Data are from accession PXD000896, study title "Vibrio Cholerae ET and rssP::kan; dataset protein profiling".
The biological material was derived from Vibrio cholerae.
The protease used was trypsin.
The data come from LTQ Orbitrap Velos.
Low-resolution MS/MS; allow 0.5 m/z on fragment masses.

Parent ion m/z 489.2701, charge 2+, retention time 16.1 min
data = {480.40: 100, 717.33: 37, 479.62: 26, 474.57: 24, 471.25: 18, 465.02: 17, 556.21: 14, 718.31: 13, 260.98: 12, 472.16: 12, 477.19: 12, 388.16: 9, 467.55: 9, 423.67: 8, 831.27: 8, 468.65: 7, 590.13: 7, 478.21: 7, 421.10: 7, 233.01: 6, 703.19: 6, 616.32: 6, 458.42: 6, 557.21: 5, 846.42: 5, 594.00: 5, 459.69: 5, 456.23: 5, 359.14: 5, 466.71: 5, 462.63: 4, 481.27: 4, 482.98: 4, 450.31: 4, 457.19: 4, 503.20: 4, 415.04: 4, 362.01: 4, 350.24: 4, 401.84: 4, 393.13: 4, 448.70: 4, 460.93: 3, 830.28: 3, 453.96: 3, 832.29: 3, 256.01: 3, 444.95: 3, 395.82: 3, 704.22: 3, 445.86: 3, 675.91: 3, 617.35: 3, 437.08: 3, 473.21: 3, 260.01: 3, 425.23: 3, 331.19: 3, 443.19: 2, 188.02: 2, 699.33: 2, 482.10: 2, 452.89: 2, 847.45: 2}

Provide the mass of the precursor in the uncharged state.
Subtract 1.00728 from the m/z and multiply the result by 2: 976.526 Da.

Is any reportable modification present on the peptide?
None to report.

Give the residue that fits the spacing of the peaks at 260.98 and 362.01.
The residue matching the gap of 101.03 is threonine (T), residue mass 101.05.

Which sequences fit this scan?
METIDKIK
Confidence: firm

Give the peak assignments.
a2 = 233.01, y2 = 260.01, b2 = 260.98, b3 = 362.01, y3 = 388.16, y7²⁺ = 423.67, precursor-H2O²⁺ = 480.40, y4 = 503.20, b5 = 590.13, y5 = 616.32, y5 M+1 = 617.35, y6-H2O = 699.33, y6 = 717.33, b7 = 831.27, b7 M+1 = 832.29, y7 = 846.42, y7 M+1 = 847.45

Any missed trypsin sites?
1 skipped, after K6.

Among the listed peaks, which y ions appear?
y2, y3, y4, y5, y6 and y7.

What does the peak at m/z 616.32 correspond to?
Peak m/z 616.32 -> y5: the last 5 residues (IDKIK), charge 1+.

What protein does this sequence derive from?
Glutaredoxin (FXF03_12455, A0ABD7SKE5), residues 1 to 8 (shared; other genes: 2).